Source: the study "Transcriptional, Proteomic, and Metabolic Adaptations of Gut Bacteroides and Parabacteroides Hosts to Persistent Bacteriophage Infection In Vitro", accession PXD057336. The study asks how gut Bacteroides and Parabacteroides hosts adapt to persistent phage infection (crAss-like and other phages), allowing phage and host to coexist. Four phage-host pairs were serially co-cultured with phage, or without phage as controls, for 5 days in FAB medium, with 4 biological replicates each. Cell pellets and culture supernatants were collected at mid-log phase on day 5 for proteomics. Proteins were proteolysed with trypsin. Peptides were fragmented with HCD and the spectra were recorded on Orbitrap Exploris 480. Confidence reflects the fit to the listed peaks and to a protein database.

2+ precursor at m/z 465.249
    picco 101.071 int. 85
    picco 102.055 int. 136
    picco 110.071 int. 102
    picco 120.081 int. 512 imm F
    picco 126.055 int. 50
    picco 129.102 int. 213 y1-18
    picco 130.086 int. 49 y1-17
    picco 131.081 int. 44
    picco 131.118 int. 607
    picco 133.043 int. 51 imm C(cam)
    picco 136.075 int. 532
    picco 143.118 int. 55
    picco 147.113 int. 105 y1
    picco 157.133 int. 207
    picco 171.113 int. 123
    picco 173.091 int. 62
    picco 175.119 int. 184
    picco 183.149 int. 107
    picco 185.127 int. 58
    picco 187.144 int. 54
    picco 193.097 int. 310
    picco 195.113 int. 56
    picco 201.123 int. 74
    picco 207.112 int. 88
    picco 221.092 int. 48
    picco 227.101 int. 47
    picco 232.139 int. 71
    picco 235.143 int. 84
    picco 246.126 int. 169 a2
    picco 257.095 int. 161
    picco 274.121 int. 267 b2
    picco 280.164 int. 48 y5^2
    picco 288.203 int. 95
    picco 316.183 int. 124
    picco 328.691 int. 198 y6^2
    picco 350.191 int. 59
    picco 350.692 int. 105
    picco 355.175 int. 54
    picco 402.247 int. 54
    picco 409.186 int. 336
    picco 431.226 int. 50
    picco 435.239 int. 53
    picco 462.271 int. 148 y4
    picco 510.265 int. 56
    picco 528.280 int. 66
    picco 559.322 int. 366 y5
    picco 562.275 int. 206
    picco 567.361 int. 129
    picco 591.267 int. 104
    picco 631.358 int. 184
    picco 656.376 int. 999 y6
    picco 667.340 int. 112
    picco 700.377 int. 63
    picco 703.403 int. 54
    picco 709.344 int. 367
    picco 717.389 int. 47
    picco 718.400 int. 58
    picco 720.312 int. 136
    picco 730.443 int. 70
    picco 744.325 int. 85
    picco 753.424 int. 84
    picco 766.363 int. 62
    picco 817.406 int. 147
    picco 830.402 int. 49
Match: LC[Carbamidomethyl]PPPAFK
Est. probability: 98%
Mods: carbamidomethylation on C2
Molecular formula: C44H68N10O10S
Share of listed intensity explained: 33%
Backbone bonds with an ion: 4 of 7
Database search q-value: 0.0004
Measured neutral mass: 928.483 Da
Stretches of unproven order: L1-C2, P5-F7